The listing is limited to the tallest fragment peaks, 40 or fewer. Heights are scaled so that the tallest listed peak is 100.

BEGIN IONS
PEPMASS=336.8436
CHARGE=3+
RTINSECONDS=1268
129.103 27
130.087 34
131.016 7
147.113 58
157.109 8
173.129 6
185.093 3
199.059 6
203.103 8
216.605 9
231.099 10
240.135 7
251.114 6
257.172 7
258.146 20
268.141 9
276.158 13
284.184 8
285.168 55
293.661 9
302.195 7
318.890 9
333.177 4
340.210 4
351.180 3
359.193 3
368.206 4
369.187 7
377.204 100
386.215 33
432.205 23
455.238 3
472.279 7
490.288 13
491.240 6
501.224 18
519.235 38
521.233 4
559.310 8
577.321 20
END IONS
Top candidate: RQM[Oxidation]SLTEK
Estimated probability: 0.99
Modifications: oxidation on M3 | Theoretical neutral mass: 1007.5070 Da | Cleavages seen: 6 of 7 | Neutral mass: 1007.509 Da
What each peak is: {"y1-H2O": 129.10, "y1-NH3": 130.09, "y1": 147.11, "int. TE-CO": 203.10, "b3^2": 216.61, "int. TE": 231.10, "b4-H2O^2": 251.11, "a2": 257.17, "y2-H2O": 258.15, "b2-NH3": 268.14, "y2": 276.16, "b2": 285.17, "y3-H2O": 359.19, "b3-CH4SO": 368.21, "y3": 377.20, "b3": 432.21, "b4-CH4SO": 455.24, "y4-H2O": 472.28, "y4": 490.29, "a4": 491.24, "b4-H2O": 501.22, "b4": 519.24, "y5-H2O": 559.31, "y5": 577.32}

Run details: The material is from Homo sapiens. Proteolysis was carried out with trypsin. Frag. method: HCD.